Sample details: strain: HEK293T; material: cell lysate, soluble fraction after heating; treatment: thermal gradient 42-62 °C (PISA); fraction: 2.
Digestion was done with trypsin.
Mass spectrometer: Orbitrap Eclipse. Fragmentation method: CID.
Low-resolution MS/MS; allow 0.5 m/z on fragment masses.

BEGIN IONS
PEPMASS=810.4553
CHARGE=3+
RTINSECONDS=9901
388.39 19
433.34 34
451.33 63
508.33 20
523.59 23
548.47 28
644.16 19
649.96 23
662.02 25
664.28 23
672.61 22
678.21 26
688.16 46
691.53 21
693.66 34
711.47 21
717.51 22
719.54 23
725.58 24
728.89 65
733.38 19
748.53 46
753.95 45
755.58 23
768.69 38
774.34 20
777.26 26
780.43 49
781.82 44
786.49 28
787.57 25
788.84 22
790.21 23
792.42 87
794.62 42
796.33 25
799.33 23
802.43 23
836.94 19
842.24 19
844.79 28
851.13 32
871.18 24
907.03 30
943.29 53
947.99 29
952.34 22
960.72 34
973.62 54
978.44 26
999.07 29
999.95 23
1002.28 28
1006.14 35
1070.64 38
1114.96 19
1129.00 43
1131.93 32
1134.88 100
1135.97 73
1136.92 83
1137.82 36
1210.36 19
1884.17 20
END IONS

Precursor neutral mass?
The expression (m/z − 1.00728) × 3 evaluates to 2428.344 Da.

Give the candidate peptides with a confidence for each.
[+304.2071]-QLAALGDILSK[+304.2071]YEEDR
Chance of being right: 99%
Also possible: nothing close

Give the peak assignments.
728.89 y9(2+), 973.62 b7, 1070.64 b14(2+), 1006.14 b13(2+), 433.34 b1, 851.13 b11-18(2+), 907.03 y13(2+), 999.07 y15(2+), 548.47 y4, 786.49 y10(2+), 672.61 y8(2+), 711.47 y5, 1884.17 y14, 644.16 b10(2+)